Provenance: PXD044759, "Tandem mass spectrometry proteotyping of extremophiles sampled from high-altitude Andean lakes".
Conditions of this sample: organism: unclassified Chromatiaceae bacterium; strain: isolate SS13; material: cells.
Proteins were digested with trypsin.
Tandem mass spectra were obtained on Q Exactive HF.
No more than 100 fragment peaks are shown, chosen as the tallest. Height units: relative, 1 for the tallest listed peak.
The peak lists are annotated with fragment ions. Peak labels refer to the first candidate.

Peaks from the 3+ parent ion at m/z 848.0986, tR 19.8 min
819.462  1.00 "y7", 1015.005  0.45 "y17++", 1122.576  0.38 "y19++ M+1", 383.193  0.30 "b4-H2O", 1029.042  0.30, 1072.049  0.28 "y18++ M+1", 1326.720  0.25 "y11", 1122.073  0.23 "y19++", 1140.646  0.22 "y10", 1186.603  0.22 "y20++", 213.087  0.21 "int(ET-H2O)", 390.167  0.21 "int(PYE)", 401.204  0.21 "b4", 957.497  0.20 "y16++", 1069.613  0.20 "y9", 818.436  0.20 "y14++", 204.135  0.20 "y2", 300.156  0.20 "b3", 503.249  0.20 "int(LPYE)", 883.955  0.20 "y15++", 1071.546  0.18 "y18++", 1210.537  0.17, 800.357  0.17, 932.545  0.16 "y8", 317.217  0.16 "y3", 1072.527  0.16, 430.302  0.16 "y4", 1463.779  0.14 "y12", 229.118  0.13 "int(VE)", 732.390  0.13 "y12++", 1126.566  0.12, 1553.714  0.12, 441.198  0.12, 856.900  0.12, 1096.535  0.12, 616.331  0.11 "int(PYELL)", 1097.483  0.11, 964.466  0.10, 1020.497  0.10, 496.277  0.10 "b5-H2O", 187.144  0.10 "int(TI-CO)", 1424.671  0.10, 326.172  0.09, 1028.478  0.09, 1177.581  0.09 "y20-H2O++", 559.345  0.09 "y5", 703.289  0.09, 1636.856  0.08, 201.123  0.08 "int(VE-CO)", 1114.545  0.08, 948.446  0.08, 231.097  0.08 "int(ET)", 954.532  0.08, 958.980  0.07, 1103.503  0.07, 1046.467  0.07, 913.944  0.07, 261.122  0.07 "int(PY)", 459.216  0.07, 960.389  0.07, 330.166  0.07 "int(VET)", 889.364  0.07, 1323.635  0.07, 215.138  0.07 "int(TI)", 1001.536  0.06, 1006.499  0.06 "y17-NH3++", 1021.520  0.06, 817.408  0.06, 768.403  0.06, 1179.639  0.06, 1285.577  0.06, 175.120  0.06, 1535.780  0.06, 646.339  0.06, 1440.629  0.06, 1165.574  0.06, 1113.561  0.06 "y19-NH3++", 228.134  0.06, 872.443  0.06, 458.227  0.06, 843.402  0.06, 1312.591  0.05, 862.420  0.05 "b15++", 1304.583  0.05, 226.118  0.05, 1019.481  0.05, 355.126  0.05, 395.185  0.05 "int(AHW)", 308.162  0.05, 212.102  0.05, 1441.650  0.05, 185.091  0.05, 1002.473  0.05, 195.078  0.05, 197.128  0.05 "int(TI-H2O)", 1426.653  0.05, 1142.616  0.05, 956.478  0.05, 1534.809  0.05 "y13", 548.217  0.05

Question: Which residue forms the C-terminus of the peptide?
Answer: Lysine, K.

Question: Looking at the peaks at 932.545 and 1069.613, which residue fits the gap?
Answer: A gap of 137.068 fits histidine (H), residue mass 137.059.

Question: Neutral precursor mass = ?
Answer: 2541.274 Da. Working: subtract the proton mass 1.00728 from the m/z, then multiply by 3.

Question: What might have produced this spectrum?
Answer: AVETIDFMTAHWAHLPYELLGK (confident, 99%)

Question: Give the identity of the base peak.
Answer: The peak at m/z 819.462 belongs to y7, i.e. the last 7 residues (PYELLGK), charge 1+.

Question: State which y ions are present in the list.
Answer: y2, y3, y4, y5, y7, y8, y9, y10, y11, y12, y13, y14, y15, y16, y17, y18, y19 and y20.